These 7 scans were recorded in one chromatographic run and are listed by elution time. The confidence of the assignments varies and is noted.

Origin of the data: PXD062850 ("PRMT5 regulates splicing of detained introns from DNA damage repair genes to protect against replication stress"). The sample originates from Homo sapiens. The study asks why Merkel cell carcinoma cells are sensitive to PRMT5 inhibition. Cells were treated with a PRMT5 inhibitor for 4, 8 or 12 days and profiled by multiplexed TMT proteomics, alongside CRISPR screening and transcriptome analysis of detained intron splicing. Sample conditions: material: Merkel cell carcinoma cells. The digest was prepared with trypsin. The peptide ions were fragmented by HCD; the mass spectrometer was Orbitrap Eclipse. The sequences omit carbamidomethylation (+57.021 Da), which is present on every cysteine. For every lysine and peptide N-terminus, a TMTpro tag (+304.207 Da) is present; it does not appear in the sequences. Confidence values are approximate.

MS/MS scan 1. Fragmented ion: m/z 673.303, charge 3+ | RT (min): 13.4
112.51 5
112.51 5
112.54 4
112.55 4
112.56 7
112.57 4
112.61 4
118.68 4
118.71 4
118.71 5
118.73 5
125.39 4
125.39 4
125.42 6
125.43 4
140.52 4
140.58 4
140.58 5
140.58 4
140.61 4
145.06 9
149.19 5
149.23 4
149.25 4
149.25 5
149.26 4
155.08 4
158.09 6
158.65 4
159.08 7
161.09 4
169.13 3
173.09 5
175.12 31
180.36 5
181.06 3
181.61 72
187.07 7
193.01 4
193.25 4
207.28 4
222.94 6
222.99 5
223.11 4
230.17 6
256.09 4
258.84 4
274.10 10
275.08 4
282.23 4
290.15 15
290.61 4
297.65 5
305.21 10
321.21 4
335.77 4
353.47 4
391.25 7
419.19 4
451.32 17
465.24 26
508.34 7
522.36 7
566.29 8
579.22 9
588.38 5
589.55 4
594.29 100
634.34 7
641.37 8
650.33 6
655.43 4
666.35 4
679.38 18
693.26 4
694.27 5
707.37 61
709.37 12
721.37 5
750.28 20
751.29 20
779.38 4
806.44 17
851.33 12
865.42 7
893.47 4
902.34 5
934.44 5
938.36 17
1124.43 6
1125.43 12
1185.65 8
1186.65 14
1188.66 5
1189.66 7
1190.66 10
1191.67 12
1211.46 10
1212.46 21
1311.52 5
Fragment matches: 175.12 = y1 +R, 290.15 = y2 +D, 419.19 = y3 +E, 579.22 = y4 +C, 693.26 = y5 +N, 750.28 = y6 +G, 851.33 = y7 +T, 938.36 = y8 +S, 1124.43 = y10 +GE, 1211.46 = y11 +S, 465.24 = b1 +C, 594.29 = b2 +E, 707.37 = b3 +L, 806.44 = b4 +V, 893.47 = b5 +S, 158.09 = y1-NH3, 566.29 = a2, 679.38 = a3, 256.09 = internal-SGE-H2O, 274.10 = internal-SGE, 305.21 = tag ion, 694.27 = y5 iso1, 751.29 = y6 iso1, 1125.43 = y10 iso1, 1212.46 = y11 iso1
Sequence: CELVSGESTGNCEDR with an M+1 precursor (0.99)
Backbone bonds with an ion: 13 of 14 | Stretches of unproven order: G6-E7

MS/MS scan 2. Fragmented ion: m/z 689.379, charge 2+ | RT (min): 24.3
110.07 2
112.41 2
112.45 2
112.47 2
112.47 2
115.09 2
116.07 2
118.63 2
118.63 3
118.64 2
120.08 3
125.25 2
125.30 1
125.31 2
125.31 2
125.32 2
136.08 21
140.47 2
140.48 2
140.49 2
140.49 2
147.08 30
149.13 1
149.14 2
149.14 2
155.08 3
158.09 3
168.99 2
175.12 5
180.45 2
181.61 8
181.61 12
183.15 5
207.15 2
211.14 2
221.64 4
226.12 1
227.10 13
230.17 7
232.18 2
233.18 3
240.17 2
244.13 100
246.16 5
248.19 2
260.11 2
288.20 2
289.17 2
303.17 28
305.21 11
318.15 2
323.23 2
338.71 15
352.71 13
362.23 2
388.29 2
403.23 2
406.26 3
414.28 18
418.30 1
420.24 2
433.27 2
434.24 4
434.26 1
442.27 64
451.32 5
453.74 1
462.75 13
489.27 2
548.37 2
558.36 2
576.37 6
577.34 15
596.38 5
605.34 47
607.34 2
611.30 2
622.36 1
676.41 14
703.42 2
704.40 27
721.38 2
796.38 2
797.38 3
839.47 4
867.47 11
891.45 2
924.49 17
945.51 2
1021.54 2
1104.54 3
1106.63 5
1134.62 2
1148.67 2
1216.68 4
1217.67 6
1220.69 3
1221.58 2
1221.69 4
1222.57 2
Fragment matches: 147.08 = y1 +Q, 244.13 = y2 +P, 442.27 = b1 +H, 605.34 = b2 +Y, 704.40 = b3 +V, 867.47 = b4 +Y, 434.24 = b4^2, 924.49 = b5 +G, 462.75 = b5^2, 1021.54 = b6 +P, 1134.62 = b7 +L, 226.12 = y2-H2O, 227.10 = y2-NH3, 453.74 = b5-H2O^2, 607.34 = b8-H2O^2, 414.28 = a1, 577.34 = a2, 676.41 = a3, 839.47 = a4, 1106.63 = a7, 155.08 = internal-GP, 183.15 = internal-PL-CO, 211.14 = internal-PL, 318.15 = internal-YGP, 110.07 = imm. H, 136.08 = imm. Y, 305.21 = tag ion
Sequence: HYVYGPLPQ (0.99)
Backbone bonds with an ion: 8 of 8 | Termini: one end was not made by the enzyme | Stretches of unproven order: none

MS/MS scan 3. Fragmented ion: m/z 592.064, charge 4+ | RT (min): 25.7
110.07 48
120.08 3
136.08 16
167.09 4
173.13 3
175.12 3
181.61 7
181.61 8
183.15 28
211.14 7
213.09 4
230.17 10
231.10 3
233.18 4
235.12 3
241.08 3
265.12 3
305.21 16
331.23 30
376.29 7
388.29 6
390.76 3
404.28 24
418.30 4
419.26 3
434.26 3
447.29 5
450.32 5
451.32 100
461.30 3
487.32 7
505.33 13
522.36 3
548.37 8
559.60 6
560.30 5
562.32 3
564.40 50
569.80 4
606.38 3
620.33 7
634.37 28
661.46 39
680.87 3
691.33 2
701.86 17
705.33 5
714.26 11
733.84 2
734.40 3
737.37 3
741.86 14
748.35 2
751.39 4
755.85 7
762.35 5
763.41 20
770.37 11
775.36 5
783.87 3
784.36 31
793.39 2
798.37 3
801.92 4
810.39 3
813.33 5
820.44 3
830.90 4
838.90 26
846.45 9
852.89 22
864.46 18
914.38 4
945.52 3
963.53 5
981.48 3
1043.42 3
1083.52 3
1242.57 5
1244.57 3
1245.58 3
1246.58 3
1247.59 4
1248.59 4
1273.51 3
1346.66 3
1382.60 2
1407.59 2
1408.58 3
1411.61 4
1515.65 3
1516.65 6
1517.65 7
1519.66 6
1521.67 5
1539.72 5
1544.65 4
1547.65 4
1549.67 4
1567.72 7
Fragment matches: no ion series assigned
Sequence: none found

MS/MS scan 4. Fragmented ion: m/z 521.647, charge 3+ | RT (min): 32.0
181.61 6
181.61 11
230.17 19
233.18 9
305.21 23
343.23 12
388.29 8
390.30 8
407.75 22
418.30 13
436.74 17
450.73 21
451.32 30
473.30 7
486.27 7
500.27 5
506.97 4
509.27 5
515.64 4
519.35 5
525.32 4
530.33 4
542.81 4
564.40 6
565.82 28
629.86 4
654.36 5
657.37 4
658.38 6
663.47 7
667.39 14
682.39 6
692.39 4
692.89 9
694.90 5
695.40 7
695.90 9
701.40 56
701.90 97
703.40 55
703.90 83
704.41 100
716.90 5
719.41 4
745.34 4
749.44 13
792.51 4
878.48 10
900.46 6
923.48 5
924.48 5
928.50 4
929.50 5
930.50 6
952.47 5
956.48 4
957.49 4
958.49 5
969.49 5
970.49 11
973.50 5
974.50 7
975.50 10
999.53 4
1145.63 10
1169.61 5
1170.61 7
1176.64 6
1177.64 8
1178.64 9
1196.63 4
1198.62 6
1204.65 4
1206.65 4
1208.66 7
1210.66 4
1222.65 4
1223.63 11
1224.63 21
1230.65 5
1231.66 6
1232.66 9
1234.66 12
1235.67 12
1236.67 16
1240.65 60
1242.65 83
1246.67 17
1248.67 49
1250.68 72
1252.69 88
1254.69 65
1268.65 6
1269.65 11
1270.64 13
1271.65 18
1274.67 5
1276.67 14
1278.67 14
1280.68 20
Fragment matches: 451.32 = y1 +K, 564.40 = y2 +I, 663.47 = y3 +V, 407.75 = y4^2 +E[Cation:Na], 1145.63 = y7 +TTE, 418.30 = b1 +L, 519.35 = b2 +T, 749.44 = b4 +TE, 900.46 = b5 +E[Cation:Na], 999.53 = b6 +V, 390.30 = a1, 515.64 = precursor-H2O^3, 305.21 = tag ion
Sequence: LTTEEVIK with a sodium ion in place of a proton (+21.982 Da); the site is not settled (0.40) or anything else (0.60)

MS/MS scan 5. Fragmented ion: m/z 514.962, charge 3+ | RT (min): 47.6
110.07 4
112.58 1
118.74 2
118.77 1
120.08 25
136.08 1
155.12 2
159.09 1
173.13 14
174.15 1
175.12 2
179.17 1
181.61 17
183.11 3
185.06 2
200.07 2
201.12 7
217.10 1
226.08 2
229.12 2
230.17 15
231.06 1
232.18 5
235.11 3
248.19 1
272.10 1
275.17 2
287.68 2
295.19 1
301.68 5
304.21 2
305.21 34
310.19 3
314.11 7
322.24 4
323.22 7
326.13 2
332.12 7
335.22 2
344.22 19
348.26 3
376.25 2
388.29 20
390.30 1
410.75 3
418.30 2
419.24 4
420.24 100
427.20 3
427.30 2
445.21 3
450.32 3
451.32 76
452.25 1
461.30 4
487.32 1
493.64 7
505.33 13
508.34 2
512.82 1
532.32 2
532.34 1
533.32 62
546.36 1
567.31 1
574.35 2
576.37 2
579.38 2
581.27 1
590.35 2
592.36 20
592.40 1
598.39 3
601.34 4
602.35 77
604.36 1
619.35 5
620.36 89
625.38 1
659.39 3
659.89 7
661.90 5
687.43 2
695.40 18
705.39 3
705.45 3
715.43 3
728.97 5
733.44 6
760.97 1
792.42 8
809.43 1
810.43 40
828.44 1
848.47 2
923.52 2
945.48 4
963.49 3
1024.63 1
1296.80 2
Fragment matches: 451.32 = y1 +K, 598.39 = y2 +F, 695.40 = y3 +D[Dehydrated], 810.43 = y4 +D, 923.52 = y5 +L, 420.24 = b1 +D, 533.32 = b2 +L, 620.36 = b3 +S, 733.44 = b4 +L, 848.47 = b5 +D, 945.48 = b6 +D[Dehydrated], 792.42 = y4-H2O, 602.35 = b3-H2O, 715.43 = b4-H2O, 505.33 = a2, 592.36 = a3, 705.45 = a4, 173.13 = internal-LS-CO, 183.11 = internal-LS-H2O, 201.12 = internal-LS, 229.12 = internal-LD, 326.13 = internal-LDD[Dehydrated], 120.08 = imm. F, 305.21 = tag ion
Sequence: DLSLDD[Dehydrated]FK (0.90)
Backbone bonds with an ion: 7 of 7 | Stretches of unproven order: none

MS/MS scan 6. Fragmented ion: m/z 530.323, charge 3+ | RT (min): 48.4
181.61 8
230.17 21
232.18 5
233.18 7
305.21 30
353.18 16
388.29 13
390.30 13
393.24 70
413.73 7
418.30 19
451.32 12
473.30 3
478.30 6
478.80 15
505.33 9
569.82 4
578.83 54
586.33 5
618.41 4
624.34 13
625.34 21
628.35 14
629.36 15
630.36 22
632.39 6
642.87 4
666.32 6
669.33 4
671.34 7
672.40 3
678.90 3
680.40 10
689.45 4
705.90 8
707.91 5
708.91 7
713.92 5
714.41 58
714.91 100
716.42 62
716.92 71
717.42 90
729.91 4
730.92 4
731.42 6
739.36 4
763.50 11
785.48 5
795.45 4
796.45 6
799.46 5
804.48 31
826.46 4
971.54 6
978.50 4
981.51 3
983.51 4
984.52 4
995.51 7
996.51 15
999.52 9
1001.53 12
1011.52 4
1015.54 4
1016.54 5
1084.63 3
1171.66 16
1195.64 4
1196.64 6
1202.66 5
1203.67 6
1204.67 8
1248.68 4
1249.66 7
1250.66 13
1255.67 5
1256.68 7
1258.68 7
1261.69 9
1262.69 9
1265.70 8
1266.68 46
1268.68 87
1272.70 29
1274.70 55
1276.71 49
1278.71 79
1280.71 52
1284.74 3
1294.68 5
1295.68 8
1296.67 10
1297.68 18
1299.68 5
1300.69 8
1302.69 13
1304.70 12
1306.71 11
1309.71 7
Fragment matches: no ion series assigned
Sequence: unidentified

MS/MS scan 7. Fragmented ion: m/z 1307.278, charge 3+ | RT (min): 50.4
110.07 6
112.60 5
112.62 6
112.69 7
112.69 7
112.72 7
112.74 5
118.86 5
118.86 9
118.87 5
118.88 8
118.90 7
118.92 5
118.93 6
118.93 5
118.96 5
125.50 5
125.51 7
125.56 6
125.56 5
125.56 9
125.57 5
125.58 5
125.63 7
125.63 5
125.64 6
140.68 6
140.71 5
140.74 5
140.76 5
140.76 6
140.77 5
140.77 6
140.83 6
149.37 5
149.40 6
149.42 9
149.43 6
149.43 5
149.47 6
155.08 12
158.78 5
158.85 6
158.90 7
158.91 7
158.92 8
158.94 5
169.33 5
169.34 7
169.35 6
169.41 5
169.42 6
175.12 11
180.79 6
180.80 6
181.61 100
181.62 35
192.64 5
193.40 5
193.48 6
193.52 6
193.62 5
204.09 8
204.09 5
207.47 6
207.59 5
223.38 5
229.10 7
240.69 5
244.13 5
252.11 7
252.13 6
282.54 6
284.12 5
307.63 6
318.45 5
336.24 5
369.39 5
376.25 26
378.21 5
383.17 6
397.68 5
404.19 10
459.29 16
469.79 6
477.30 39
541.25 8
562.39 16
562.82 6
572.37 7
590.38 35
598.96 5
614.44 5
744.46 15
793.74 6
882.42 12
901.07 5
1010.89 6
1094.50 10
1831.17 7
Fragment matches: 175.12 = y1 +R, 404.19 = y3 +ND, 541.25 = y4 +H, 882.42 = y8, 1094.50 = y10 +PD, 376.25 = b1 +A, 477.30 = b2 +T, 590.38 = b3 +I, 744.46 = b5 +PG, 459.29 = b2-H2O, 572.37 = b3-H2O, 562.39 = a3, 252.13 = internal-PGP, 284.12 = internal-GPE, 383.17 = internal-GPPM, 110.07 = imm. H
Sequence: ATIPGPPMGPGPAMGPEGAANMGTPMMPDNGAVHNDR with an M+2 precursor (0.75) or ATIPGPPMGPGPAMGPEGAAN[Deamidated]MGTPMMPDNGAVHNDR with an M+1 precursor (0.15)
A deamidated peptide is hard to tell from a heavier isotope of the unmodified one.